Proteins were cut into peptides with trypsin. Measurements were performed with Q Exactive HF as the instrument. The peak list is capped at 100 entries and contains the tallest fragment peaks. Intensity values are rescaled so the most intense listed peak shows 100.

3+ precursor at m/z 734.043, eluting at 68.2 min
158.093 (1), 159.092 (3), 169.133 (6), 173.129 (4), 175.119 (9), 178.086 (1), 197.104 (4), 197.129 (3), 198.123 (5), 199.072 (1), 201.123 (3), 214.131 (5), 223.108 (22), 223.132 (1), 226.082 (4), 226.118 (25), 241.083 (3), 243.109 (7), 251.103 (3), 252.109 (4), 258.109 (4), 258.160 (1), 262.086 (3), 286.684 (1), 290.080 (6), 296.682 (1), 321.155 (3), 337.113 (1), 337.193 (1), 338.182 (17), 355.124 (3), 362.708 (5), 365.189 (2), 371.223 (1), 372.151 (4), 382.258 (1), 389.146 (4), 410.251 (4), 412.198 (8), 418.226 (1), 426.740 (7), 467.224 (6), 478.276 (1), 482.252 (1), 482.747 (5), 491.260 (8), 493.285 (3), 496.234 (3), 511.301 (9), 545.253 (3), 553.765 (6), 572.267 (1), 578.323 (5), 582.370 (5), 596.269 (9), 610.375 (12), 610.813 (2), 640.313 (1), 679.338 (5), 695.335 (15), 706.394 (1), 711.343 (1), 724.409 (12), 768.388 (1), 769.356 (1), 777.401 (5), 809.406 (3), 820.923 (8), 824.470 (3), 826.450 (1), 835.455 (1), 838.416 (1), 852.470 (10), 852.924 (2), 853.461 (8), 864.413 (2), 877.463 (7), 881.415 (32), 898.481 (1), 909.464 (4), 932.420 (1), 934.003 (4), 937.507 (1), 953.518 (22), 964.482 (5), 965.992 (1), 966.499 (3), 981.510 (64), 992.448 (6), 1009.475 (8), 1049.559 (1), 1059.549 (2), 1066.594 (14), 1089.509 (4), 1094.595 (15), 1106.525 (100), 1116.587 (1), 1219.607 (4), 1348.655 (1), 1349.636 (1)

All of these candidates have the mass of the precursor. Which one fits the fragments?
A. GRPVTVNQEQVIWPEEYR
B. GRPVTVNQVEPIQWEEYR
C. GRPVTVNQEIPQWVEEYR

C
Ion types: b and y; matched: 16 for A, 13 for B and 22 for C.

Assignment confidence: firm
Fragment assignments: 1106.53 -> y8, 981.51 -> b9, 881.42 -> y6, 226.12 -> int PQ, 953.52 -> a9, 338.18 -> y2, 695.34 -> y5, 1094.60 -> b10, 1066.59 -> a10, 610.38 -> b6, 724.41 -> b7, 852.47 -> b8, 511.30 -> b5, 596.27 -> y4, 175.12 -> y1, 412.20 -> int PQW, 491.26 -> b9++, 1009.48 -> y7, 243.11 -> int NQ, 426.74 -> b8++, 553.77 -> y8++, 169.13 -> int PV-CO, 467.22 -> y3, 992.45 -> y7-NH3, 198.12 -> int PQ-CO, 362.71 -> b7++, 214.13 -> b2, 482.75 -> b9-NH3++, 582.37 -> a6, 964.48 -> b9-NH3, 197.10 -> b2-NH3, 1219.61 -> y9, 258.11 -> int QE, 410.25 -> b4, 1089.51 -> y8-NH3, 372.15 -> int NQE, 173.13 -> int VT-CO, 493.29 -> b5-H2O, 197.13 -> int PV, 201.12 -> int VT, 321.16 -> y2-NH3, 159.09 -> imm W, 824.47 -> a8, 545.25 -> y8-NH3++, 496.23 -> y7-H2O++, 418.23 -> b8-NH3++, 158.09 -> y1-NH3, 640.31 -> int PQWVE, 1348.66 -> y10, 296.68 -> b6-H2O++, 382.26 -> a4, 769.36 -> int PQWVEE, 482.25 -> b9-H2O++, 706.39 -> b7-H2O